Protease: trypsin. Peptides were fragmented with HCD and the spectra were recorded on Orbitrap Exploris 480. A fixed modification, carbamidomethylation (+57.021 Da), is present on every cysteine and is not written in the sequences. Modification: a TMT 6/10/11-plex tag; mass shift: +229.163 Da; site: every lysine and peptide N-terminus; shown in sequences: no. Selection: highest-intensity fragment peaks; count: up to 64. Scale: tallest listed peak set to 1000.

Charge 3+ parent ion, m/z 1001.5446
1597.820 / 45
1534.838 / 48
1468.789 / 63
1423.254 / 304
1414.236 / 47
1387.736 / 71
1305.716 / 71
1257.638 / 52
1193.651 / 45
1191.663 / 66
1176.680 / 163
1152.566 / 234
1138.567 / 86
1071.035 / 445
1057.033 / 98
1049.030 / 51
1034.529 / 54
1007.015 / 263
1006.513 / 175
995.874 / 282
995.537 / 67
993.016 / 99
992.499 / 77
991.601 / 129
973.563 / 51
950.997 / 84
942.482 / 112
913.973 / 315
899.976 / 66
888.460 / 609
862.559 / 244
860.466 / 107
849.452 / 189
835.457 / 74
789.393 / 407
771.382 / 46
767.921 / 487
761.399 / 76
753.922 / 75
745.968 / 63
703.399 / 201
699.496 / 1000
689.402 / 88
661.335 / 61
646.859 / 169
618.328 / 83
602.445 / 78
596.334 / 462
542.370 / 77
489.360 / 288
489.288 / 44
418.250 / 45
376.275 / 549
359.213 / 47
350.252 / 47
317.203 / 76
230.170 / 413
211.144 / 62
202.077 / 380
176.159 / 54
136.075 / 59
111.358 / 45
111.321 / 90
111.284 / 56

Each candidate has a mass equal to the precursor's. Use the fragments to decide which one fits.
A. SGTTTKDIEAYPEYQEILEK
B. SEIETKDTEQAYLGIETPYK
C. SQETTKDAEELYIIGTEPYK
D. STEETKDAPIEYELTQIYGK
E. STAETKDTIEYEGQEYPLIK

Option E. Matched b and y ions: 2 for A, 2 for B, 3 for C, 3 for D and 28 for E.

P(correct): 0.99
Fragment ions: 136.08 Imm-Y | 211.14 internal PL | 230.17 cleaved tag | 317.20 b1 | 350.25 y4++ | 376.28 y1 | 418.25 b2 | 489.29 b3 | 489.36 y2 | 596.33 b7++ | 602.45 y3 | 618.33 b4 | 646.86 b8++ | 699.50 y4 | 703.40 b9++ | 767.92 b10++ | 849.45 b11++ | 862.56 y5 | 913.97 b12++ | 942.48 b13++ | 991.60 y6 | 995.54 precursor-H2O+++ | 995.87 precursor-NH3+++ | 1006.51 b14++ | 1007.02 b14++ M+1 | 1071.04 b15++ | 1152.57 b16++ | 1176.68 y8 | 1191.66 b7 | 1257.64 b18++ | 1305.72 y9 | 1468.79 y10 | 1534.84 b10 | 1597.82 y11